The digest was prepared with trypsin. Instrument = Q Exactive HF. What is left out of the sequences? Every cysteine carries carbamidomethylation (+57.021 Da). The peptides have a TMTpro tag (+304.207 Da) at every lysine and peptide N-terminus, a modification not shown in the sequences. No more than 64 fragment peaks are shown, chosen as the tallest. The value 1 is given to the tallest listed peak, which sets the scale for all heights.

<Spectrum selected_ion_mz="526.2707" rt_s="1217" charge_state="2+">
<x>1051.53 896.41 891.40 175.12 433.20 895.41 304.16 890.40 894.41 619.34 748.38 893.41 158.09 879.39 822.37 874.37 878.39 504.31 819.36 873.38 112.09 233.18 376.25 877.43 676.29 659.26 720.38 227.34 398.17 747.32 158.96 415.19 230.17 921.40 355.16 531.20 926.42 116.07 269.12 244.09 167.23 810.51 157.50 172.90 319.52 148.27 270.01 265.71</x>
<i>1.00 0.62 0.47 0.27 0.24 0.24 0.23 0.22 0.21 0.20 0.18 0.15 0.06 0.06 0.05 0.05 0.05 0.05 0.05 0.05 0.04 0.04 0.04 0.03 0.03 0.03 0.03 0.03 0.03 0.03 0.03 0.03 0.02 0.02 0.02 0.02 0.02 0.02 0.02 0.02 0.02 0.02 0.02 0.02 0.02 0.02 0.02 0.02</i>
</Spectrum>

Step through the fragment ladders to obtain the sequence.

Charge 2+ and m/z 526.2707 put the neutral mass of the precursor at 1050.527 Da.

The y ions, taken from the C-terminus, build up from water plus a proton (19.018):
y1 175.12: +156.10 = R
y2 304.16: +129.04 = E
y3 433.20: +129.04 = E
y? 676.29: +243.09 = a mass that would fit D + Q, or E + N, or G + W
From the final y ion to the full peptide (MH+): 375.24 = A with the terminal +304.21

Reading from the N-terminal end, the b series starts at a proton (1.007):
b1 376.25: +375.24 = A with the terminal +304.21
b? 504.31: +128.06 = a mass that would fit Q, or A + G
b? 619.34: +115.03 = D
b? 748.38: +129.04 = E
b? 877.43: +129.05 = E
(MH+ - H2O) less the final b ion: 156.09 = R

These singly charged ions give only part of the sequence: A{128.06}DEER.

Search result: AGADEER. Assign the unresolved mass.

Gap 128.06 -> GA (128.059)
Peptide mass: 1050.527 Da (calculated).

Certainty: near certain
Peak labels: 112.09: immonium R-NH3, 158.09: y_1-NH3, 175.12: y_1, 244.09: int GAD, 304.16: y_2, 376.25: b_1, 415.19: y_3-H2O, 433.20: y_3, 504.31: b_3, 531.20: y_4-NH3, 619.34: b_4, 659.26: y_6-NH3, 676.29: y_6, 720.38: a_5, 748.38: b_5, 877.43: b_6, 1051.53: precursor